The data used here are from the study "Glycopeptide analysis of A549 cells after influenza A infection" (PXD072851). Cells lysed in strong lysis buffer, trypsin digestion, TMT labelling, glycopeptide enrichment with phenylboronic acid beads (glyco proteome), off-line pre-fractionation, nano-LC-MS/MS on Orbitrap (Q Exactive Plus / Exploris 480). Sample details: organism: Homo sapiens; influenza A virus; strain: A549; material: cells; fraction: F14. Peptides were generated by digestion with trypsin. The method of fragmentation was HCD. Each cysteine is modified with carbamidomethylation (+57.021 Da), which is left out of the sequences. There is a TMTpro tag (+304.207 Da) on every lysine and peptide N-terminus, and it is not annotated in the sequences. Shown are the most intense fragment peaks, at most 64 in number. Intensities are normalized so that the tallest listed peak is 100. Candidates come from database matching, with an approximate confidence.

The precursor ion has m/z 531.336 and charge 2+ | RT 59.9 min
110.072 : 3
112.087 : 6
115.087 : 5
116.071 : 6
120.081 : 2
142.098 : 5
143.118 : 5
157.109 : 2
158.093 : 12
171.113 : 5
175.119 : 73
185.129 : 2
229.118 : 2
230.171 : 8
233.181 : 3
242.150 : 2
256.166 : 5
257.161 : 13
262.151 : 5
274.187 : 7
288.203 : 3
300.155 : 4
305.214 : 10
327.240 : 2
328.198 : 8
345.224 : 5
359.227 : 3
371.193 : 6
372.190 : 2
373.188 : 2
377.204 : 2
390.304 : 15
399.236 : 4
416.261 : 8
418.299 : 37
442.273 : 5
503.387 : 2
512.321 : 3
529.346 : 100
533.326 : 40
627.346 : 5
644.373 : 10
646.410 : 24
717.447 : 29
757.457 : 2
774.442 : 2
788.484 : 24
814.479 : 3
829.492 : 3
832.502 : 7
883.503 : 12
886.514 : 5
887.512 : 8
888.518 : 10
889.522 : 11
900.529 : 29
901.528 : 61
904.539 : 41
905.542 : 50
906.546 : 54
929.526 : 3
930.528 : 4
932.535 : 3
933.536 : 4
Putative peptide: LDIAAVR, 0.99
Molecular formula: C41[13C]7H85N11[15N]2O13
Calculated mass: 1060.6565 Da
Intensity explained: 56%
Bond coverage: 6 of 6
Protein match: DNA mismatch repair protein Msh2 (MSH2, P43246)
Location: 302-308
Precursor neutral mass: 1060.657 Da
Stretches of unproven order: none
Annotation:
110.072 : 3 ?
112.087 : 6 imm. R-NH3
115.087 : 5 ?
116.071 : 6 ?
120.081 : 2 ?
142.098 : 5 ?
143.118 : 5 AV-CO internal
157.109 : 2 y1-H2O
158.093 : 12 y1-NH3
171.113 : 5 AV internal
175.119 : 73 y1
185.129 : 2 IA internal
229.118 : 2 DI internal
230.171 : 8 ?
233.181 : 3 ?
242.150 : 2 AAV internal
256.166 : 5 IAA internal
257.161 : 13 y2-NH3
262.151 : 5 ?
274.187 : 7 y2
288.203 : 3 ?
300.155 : 4 DIA internal
305.214 : 10 cleaved tag
327.240 : 2 ?
328.198 : 8 y3-NH3
345.224 : 5 y3
359.227 : 3 ?
371.193 : 6 DIAA internal
372.190 : 2 ?
373.188 : 2 ?
377.204 : 2 ?
390.304 : 15 a1
399.236 : 4 y4-NH3
416.261 : 8 y4
418.299 : 37 b1
442.273 : 5 ?
503.387 : 2 ?
512.321 : 3 y5-NH3
529.346 : 100 y5
533.326 : 40 b2
627.346 : 5 y6-NH3
644.373 : 10 y6
646.410 : 24 b3
717.447 : 29 b4
757.457 : 2 ?
774.442 : 2 ?
788.484 : 24 b5
814.479 : 3 ?
829.492 : 3 ?
832.502 : 7 ?
883.503 : 12 ?
886.514 : 5 ?
887.512 : 8 ?
888.518 : 10 ?
889.522 : 11 ?
900.529 : 29 ?
901.528 : 61 ?
904.539 : 41 ?
905.542 : 50 ?
906.546 : 54 ?
929.526 : 3 ?
930.528 : 4 ?
932.535 : 3 ?
933.536 : 4 ?